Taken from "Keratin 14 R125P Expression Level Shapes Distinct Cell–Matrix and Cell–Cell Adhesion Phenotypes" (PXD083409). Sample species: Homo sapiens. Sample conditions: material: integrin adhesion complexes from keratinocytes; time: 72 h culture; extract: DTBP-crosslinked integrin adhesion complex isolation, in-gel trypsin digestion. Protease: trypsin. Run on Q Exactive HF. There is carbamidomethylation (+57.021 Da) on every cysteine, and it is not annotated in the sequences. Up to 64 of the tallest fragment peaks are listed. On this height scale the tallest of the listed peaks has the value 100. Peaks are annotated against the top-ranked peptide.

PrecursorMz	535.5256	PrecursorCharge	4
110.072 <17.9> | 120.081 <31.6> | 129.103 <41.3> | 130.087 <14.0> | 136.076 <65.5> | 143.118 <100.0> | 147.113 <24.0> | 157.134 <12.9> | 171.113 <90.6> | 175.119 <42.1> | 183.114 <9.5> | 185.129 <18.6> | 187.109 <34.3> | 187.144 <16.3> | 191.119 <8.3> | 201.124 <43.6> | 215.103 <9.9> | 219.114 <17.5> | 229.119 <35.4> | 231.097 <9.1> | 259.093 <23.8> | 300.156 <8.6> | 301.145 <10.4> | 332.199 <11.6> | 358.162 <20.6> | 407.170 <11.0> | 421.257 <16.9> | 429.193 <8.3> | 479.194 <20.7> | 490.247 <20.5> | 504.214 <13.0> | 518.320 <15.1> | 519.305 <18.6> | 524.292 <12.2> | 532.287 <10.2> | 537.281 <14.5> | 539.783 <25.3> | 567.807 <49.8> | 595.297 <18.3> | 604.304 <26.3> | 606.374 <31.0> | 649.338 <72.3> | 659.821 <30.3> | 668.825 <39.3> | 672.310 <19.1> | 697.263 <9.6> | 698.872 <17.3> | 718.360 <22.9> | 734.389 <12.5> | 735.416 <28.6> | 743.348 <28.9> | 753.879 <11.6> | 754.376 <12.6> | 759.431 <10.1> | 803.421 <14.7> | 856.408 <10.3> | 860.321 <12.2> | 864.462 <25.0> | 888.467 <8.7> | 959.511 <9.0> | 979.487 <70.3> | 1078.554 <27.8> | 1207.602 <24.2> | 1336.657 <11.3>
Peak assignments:
175.119: y1
524.292: y9++
567.807: y10++
649.338: y11++
698.872: y12++
734.389: y13++
407.170: b4
504.214: b5
301.145: b6++
672.310: b7
743.348: b8
803.421: y7-NH3
110.072: immonium H
136.076: immonium Y
Best match: PHDGPPAAVYSNLGAYRPTR (good)
Modified residues: none
Mass error: +3.5 ppm
Explained intensity: 25%
Taxon: Homo sapiens
Precursor neutral mass: 2138.073 Da
Order not fixed by the main ion series: P1-G4, N12-T19